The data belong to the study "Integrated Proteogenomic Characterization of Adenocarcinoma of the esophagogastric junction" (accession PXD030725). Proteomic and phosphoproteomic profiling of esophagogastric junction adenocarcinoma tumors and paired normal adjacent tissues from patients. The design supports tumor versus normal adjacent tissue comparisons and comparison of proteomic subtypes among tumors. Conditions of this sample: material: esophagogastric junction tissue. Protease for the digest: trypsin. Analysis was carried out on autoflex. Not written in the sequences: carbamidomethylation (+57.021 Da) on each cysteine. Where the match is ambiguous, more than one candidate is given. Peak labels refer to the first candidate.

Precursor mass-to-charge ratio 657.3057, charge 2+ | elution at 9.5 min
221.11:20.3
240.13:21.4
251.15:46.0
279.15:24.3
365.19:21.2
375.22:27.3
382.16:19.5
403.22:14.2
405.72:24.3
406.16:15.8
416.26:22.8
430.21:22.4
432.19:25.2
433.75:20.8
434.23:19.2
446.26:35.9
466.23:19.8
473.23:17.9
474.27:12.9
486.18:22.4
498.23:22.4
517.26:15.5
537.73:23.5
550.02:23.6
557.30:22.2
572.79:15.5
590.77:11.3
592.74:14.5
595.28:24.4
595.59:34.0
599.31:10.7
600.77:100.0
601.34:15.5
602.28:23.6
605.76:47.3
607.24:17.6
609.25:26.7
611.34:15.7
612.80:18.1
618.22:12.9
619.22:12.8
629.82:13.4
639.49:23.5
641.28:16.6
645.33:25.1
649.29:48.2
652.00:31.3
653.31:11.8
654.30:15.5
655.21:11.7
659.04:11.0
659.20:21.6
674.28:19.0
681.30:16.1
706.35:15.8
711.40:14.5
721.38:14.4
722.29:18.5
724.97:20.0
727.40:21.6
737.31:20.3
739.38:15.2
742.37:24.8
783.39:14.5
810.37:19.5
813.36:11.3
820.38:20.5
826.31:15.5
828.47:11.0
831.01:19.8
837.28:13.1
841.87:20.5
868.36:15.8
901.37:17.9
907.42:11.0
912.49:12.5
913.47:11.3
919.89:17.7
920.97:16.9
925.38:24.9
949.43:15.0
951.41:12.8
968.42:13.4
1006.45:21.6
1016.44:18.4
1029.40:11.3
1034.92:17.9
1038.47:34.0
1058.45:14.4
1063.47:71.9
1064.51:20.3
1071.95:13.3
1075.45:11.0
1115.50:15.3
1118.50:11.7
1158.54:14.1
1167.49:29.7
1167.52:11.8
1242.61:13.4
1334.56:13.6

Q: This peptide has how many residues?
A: The peptide is 11 residues long.

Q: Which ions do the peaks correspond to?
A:
  375.22 y3 +VEK
  446.26 y4 +A
  820.38 y7 +DQM
  949.43 y8 +E
  1063.47 y9 +N
  600.77 y10²⁺ +H
  251.15 b2 +LH
  365.19 b3 +N
  609.25 b5 +ED
  737.31 b6 +Q
  868.36 b7 +M
  1038.47 b9 +AV
  1167.52 b10 +E
  430.21 internal QMAV

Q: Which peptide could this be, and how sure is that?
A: LHNEDQMAVEK [firm]

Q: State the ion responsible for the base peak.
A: m/z: 600.77 | Ion: y10²⁺ | Description: the last 10 residues (HNEDQMAVEK), charge 2+

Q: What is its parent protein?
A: Transaldolase (TALDO1, P37837), residues 297 to 307.

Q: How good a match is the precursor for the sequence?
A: m/z (calc) = 657.3114; error = -8.6 ppm.